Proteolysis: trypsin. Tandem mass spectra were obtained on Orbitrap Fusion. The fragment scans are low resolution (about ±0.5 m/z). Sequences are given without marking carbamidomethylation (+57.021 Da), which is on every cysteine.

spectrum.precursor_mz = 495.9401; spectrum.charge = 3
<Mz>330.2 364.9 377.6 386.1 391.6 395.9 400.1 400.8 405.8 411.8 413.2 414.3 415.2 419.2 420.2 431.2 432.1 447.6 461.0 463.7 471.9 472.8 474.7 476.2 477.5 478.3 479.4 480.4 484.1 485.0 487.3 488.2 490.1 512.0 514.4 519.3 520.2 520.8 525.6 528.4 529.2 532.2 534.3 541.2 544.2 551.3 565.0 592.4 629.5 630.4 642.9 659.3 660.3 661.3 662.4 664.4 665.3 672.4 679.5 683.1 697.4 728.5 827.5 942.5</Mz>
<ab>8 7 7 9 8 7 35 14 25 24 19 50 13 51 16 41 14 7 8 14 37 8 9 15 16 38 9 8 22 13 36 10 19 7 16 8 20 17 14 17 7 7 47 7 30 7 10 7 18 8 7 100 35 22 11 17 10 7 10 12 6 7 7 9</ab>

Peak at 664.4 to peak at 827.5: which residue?
The separation is 163.1, consistent with tyrosine (Y) at residue mass 163.1.

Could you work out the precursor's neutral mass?
The expression (m/z − 1.00728) × 3 evaluates to 1484.798 Da.

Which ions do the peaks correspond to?
431.2 y4, 544.2 y5, 659.3 y6, 330.2 y6++, 411.8 y7++, 525.6 y9++, 551.3 b5, 664.4 b6, 827.5 b7, 414.3 b7++, 942.5 b8, 471.9 b8++, 528.4 b9++, 413.2 y4-H2O, 419.2 b4-H2O, 490.1 precursor-H2O+++, 420.2 b4-H2O 13C, 432.1 y4 13C, 660.3 y6 13C

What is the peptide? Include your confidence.
1. VSHLNLYDIANVK | 99%

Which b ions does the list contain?
b5, b6, b7, b8 and b9.

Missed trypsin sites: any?
There are none.

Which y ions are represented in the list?
y4, y5, y6, y7 and y9.